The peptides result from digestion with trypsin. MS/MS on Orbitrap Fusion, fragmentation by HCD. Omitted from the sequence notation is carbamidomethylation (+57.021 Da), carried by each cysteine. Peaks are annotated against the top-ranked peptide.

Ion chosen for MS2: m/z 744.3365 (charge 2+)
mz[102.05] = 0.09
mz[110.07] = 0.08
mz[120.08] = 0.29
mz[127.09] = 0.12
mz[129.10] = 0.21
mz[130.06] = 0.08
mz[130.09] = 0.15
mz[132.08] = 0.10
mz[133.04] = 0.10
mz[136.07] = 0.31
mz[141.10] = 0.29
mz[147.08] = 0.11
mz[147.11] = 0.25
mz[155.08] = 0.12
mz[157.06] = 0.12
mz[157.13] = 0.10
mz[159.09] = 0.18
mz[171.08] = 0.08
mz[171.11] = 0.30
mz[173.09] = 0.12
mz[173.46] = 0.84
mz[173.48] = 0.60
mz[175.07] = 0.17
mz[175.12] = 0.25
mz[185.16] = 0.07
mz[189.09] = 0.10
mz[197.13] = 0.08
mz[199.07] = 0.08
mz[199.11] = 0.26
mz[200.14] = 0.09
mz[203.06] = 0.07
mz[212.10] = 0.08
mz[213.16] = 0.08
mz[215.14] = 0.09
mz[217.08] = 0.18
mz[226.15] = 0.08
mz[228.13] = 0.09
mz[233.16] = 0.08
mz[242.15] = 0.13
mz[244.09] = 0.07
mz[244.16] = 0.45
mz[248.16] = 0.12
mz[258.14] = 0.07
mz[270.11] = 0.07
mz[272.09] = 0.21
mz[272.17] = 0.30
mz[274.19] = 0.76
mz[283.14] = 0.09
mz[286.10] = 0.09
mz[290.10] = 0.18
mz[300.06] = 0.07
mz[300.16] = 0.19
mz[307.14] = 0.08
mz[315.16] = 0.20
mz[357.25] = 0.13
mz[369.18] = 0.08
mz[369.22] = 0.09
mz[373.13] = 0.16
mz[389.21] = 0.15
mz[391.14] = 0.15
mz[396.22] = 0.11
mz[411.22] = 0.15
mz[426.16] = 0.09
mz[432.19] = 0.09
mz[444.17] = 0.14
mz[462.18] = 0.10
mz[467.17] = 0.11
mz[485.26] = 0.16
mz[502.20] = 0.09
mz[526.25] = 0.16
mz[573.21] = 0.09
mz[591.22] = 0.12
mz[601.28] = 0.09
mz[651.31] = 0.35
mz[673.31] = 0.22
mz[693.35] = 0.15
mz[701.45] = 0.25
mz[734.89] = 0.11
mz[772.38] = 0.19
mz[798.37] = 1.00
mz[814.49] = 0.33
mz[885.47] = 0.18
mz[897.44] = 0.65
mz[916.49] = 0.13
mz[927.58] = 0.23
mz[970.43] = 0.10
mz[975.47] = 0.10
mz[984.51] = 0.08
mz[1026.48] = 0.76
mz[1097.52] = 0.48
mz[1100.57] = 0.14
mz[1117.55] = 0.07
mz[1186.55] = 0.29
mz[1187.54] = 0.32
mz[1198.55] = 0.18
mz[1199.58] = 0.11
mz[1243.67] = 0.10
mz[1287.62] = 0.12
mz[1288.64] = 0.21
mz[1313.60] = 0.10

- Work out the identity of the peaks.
  798.37 (y6), 274.19 (y2), 1026.48 (y8), 897.44 (y7), 1097.52 (y9), 651.31 (y5), 120.08 (F immonium), 175.12 (y1), 272.09 (b3-H2O), 1198.55 (y10), 290.10 (b3), 175.07 (b2), 373.13 (b4-H2O), 389.21 (y3), 391.14 (b4), 444.17 (b5-H2O), 591.22 (b6), 157.06 (b2-H2O), 147.08 (a2), 1313.60 (y11), 462.18 (b5), 102.05 (E immonium), 573.21 (b6-H2O)

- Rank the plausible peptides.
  {"SSDTAEVFFDDVR": 0.99}
Apparently also in the isolation window: TPTSDVLVFDYTK, 2+, precursor 743.38. Ions: 147.11 (y1), 199.11 (b2), 248.16 (y2), 411.22 (y3), 526.25 (y4), 601.28 (b6), 673.31 (y5), 772.38 (y6), 885.47 (y7)